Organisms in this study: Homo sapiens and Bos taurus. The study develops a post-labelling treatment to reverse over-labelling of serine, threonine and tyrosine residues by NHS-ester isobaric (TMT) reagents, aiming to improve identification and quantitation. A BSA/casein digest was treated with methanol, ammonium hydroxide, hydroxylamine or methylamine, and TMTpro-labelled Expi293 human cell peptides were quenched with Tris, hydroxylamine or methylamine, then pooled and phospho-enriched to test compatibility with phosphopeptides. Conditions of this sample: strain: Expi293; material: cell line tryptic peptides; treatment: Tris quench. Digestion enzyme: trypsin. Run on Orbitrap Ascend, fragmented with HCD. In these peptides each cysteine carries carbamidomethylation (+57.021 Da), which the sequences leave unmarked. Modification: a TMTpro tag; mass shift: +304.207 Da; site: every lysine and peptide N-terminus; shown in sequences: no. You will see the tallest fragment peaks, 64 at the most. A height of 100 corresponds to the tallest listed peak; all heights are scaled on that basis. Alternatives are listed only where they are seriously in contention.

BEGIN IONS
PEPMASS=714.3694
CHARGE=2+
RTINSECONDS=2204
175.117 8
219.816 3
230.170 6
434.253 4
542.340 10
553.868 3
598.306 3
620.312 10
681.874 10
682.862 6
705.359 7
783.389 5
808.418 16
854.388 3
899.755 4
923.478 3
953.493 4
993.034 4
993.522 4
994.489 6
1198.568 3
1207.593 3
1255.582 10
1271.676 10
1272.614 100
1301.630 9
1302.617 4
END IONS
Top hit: EADYVAQATR
Est. probability: 99%
Formula: C55[13C]7H99N15[15N]2O21; Calculated mass: 1426.7377 Da; Precursor mass error: -9.4 ppm; Intensity explained: 24%; Bond coverage: 5 of 9; Protein match: Heme-binding protein 1 (HEBP1, Q9NRV9); Position in protein: 141-150; Neutral mass: 1426.724 Da
Marked peaks: [(175.117, "y1"), (808.418, "y7"), (994.489, "y9"), (434.253, "b1"), (620.312, "b3"), (783.389, "b4"), (953.493, "b6"), (705.359, "prec-H2O²⁺")]